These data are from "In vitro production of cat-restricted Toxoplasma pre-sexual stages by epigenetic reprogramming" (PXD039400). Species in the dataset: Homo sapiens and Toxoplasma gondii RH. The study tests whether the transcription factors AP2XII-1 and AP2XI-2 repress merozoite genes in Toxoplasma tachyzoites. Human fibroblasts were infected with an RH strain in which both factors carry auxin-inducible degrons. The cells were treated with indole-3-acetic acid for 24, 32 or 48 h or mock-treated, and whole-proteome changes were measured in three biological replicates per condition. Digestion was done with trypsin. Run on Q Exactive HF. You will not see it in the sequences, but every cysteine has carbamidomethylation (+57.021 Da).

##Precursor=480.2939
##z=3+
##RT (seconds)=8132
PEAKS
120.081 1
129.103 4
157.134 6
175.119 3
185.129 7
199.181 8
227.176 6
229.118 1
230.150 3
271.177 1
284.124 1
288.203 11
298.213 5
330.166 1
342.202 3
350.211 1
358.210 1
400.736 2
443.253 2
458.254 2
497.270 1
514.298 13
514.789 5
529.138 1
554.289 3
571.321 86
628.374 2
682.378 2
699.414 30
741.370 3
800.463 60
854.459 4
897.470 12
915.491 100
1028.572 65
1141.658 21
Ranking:
* LAILLDTKGPEIR (0.99)
Molecular formula: C65H115N17O19 | Theoretical neutral mass: 1437.8555 Da | Precursor mass error: +3.0 ppm | Backbone bonds with an ion: 10 of 12 | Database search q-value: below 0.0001 | Protein: Pyruvate kinase (BN1205_077720, A0A0F7UWM4) | Residues: 116-128
Interpreted peaks:
175.119,y1
288.203,y2
514.298,y4
571.321,y5
699.414,y6
350.211,y6^2
800.463,y7
400.736,y7^2
915.491,y8
458.254,y8^2
1028.572,y9
514.789,y9^2
1141.658,y10
185.129,b2
298.213,b3
271.177,y2-NH3
497.270,y4-NH3
554.289,y5-NH3
157.134,a2
199.181,int. IL-CO
227.176,int. IL
229.118,int. LD
230.150,int. TK
284.124,int. GPE
330.166,int. LDT
342.202,int. LLD
443.253,int. LLDT